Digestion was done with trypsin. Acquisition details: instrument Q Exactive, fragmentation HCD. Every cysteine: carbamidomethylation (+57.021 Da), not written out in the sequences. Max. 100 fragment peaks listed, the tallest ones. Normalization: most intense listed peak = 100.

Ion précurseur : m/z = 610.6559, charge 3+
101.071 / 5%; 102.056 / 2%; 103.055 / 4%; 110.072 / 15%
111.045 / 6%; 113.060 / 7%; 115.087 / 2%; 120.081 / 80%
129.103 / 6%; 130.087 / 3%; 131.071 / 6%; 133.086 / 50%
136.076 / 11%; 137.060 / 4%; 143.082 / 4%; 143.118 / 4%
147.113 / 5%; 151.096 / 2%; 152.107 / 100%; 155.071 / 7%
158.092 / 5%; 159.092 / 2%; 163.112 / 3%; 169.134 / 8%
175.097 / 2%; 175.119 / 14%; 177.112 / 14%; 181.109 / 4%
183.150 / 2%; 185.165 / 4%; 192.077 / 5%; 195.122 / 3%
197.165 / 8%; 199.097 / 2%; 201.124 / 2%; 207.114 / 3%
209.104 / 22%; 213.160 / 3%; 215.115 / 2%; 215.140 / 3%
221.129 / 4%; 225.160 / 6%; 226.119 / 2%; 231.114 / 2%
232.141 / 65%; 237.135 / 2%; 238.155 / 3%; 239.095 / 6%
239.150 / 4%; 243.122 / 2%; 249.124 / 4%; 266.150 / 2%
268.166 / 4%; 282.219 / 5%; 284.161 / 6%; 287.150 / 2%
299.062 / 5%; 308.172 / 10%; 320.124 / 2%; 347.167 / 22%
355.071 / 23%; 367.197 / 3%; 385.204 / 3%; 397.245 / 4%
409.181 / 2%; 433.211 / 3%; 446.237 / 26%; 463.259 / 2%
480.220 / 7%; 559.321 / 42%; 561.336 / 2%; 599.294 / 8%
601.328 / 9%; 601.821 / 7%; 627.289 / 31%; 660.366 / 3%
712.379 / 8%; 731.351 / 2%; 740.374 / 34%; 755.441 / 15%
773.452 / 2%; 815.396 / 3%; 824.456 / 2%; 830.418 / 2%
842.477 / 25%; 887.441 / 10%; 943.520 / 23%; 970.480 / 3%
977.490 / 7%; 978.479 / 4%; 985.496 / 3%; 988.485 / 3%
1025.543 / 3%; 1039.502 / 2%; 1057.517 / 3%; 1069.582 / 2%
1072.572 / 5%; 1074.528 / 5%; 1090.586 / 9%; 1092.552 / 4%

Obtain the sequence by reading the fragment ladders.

For the precursor at m/z 610.6559 in charge state 3+, the neutral mass is 1828.946 Da.

Here is the y series, read from the C-terminus and starting from water plus a proton (19.018):
y1 175.119: +156.101 = R
y2 232.141: +57.022 = G
y3 347.167: +115.026 = D
y4 446.237: +99.070 = V
y5 559.321: +113.084 = L/I
y? 755.441: +196.120 = a gap (could be P + V, in either order)
y? 842.477: +87.036 = S
y? 943.520: +101.043 = T
y? 1090.586: +147.066 = F
Step from the final y ion to the whole peptide (MH+): 739.37 = an unassigned stretch

The b ions, taken from the N-terminus, build up from a proton (1.007):
b2 209.104: +208.097 = a gap (could be A + H, in either order)
b3 308.172: +99.068 = V
b5 480.220: +172.048 = a gap (could be D + G, in either order)
b6 627.289: +147.069 = F
b7 740.374: +113.085 = L/I
b8 887.441: +147.067 = F
b9 988.485: +101.044 = T

What the steps support is [208.097]V[172.048]FLFTS[196.120]LVDGR; they leave the rest open. L is written for L/I.

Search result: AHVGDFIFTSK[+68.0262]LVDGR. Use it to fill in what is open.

208.097 Da is AH, whose residues add up to 208.096.
172.048 Da is GD, whose residues add up to 172.048.
196.120 Da is K[+68.0262], whose residues add up to 196.121.
Peptide mass: 1828.947 Da (calculated).

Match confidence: 99%
Fragment matches: 120.081 imm F, 232.141 y_2+, 559.321 y_5+, 740.374 b_7+, 627.289 b_6+, 446.237 y_4+, 842.477 y_7+, 943.520 y_8+, 209.104 b_2+, 347.167 y_3+, 755.441 y_6+, 110.072 imm H, 175.119 y_1+, 308.172 b_3+, 887.441 b_8+, 1090.586 y_9+, 599.294 a_6+, 712.379 a_7+, 480.220 b_5+, 284.161 internal SK[+68.0262], 1072.572 y_9-H2O+, 158.092 y_1-NH3+, 249.124 internal FT, 185.165 internal LV-CO, 181.109 a_2+, 397.245 internal SK[+68.0262]L, 221.129 internal FT-CO, 970.480 b_9-H2O+, 213.160 internal LV, 988.485 b_9+, 433.211 internal GDFI, 1057.517 b_10-H2O+, 320.124 internal GDF, 231.114 internal FT-H2O, 237.135 internal HV, 266.150 internal SK[+68.0262]-H2O, 463.259 y_8-H2O++, 215.115 y_2-NH3+, 409.181 internal HVGD, 824.456 y_7-H2O+